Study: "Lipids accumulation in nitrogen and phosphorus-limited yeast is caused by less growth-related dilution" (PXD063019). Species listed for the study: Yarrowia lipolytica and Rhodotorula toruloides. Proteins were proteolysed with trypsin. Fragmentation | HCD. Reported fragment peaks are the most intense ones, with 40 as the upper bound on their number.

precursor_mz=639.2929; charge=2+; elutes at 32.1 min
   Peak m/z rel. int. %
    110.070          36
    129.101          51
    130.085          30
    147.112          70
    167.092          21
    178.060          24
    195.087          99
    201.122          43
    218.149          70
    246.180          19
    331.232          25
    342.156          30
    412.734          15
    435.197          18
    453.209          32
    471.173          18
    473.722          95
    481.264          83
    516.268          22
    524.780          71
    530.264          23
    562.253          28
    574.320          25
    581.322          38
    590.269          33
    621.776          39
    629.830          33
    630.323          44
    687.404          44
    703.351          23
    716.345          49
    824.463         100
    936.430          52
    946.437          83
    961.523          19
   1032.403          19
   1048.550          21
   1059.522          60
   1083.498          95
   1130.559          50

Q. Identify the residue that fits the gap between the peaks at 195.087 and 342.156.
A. The spacing of 147.069 matches phenylalanine (F), whose residue mass is 147.068.

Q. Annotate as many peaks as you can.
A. 147.112 = y1, 246.180 = y2, 716.345 = y6, 936.430 = y8, 1083.498 = y9, 195.087 = b2, 342.156 = b3, 1032.403 = b9, 129.101 = y1-18, 130.085 = y1-17, 167.092 = a2, 471.173 = int PEED, 110.070 = Imm-H

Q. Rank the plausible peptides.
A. GHFGYPEEDVK 99%
Probably mixed in: DLSHHLNEIAK, 2+, precursor 638.84. Ions: 218.149 = y2, 331.232 = y3, 453.209 = b4, 574.320 = y5, 590.269 = b5, 687.404 = y6, 703.351 = b6, 824.463 = y7, 946.437 = b8, 961.523 = y8, 1048.550 = y9, 1059.522 = b9, 1130.559 = b10